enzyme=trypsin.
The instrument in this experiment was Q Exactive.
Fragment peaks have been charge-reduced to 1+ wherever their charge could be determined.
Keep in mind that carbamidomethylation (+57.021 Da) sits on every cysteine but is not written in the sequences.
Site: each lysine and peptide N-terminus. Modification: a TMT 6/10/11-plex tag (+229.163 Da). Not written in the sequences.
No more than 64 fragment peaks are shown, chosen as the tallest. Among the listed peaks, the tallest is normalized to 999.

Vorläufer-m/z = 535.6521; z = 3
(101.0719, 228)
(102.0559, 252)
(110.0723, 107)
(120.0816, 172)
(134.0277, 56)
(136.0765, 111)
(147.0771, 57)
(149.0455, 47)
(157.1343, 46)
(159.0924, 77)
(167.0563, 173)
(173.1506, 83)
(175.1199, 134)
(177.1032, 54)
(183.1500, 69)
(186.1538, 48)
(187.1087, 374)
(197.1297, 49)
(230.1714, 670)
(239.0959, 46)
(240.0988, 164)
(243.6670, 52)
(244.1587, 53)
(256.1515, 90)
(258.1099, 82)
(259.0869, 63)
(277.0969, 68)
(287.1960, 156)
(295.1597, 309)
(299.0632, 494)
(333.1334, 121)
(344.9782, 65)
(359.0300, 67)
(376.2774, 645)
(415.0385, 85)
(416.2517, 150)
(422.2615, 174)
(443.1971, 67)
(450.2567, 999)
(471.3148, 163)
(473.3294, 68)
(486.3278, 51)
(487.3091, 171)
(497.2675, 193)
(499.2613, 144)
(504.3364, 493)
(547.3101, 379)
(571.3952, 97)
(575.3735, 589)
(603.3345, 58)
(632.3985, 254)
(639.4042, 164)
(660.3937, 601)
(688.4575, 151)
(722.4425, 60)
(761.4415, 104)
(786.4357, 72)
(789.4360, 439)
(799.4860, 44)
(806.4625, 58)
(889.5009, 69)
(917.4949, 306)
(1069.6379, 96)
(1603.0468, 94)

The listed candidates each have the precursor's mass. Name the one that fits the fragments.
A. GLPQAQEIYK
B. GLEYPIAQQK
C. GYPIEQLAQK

C: GYPIEQLAQK.

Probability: 99%
Ions assigned: 376.2774: y1; 504.3364: y2; 575.3735: y3; 688.4575: y4; 287.1960: b1; 450.2567: b2; 547.3101: b3; 660.3937: b4; 789.4360: b5; 917.4949: b6; 486.3278: y2-18; 487.3091: y2-17; 244.1587: y2-17^2+; 799.4860: y5-17; 422.2615: a2; 632.3985: a4; 761.4415: a5; 889.5009: a6; 240.0988: EQ-18 internal; 258.1099: EQ internal; 101.0719: imm(Q); 102.0559: imm(E); 136.0765: imm(Y); 230.1714: intact tag